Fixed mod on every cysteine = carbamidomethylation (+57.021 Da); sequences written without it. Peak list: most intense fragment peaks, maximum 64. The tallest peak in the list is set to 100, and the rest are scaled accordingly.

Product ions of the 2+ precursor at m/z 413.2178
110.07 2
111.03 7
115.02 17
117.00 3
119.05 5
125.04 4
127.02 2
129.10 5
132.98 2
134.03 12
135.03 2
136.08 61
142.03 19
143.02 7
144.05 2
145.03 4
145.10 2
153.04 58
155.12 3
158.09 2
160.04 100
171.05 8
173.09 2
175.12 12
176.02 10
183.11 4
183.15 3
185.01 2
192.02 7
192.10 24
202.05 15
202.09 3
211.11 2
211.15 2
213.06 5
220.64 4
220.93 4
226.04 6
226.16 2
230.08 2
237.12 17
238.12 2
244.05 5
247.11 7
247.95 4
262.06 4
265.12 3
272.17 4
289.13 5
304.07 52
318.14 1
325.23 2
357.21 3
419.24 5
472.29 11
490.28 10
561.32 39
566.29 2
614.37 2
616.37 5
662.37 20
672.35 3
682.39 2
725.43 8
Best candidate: YTAAIMR
Confidence: near certain
Chemical formula: C36H60N10O10S
Theoretical neutral mass: 824.4215 Da
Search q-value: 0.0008
Annotation:
110.07 2 none
111.03 7 none
115.02 17 none
117.00 3 none
119.05 5 none
125.04 4 none
127.02 2 none
129.10 5 none
132.98 2 none
134.03 12 none
135.03 2 none
136.08 61 imm. Y
142.03 19 none
143.02 7 none
144.05 2 none
145.03 4 none
145.10 2 none
153.04 58 none
155.12 3 none
158.09 2 y1-NH3
160.04 100 none
171.05 8 none
173.09 2 none
175.12 12 y1
176.02 10 none
183.11 4 none
183.15 3 none
185.01 2 none
192.02 7 none
192.10 24 none
202.05 15 none
202.09 3 none
211.11 2 none
211.15 2 none
213.06 5 none
220.64 4 none
220.93 4 none
226.04 6 none
226.16 2 none
230.08 2 none
237.12 17 a2
238.12 2 none
244.05 5 none
247.11 7 b2-H2O
247.95 4 none
262.06 4 none
265.12 3 b2
272.17 4 none
289.13 5 y2-NH3
304.07 52 none
318.14 1 b3-H2O
325.23 2 none
357.21 3 internal TAAI
419.24 5 y3
472.29 11 none
490.28 10 y4
561.32 39 y5
566.29 2 none
614.37 2 none
616.37 5 none
662.37 20 y6
672.35 3 none
682.39 2 none
725.43 8 none

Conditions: The digest was prepared with trypsin. Data were collected on Orbitrap Fusion. Processing: isotope clusters collapsed and converted to charge 1; other peaks left as measured.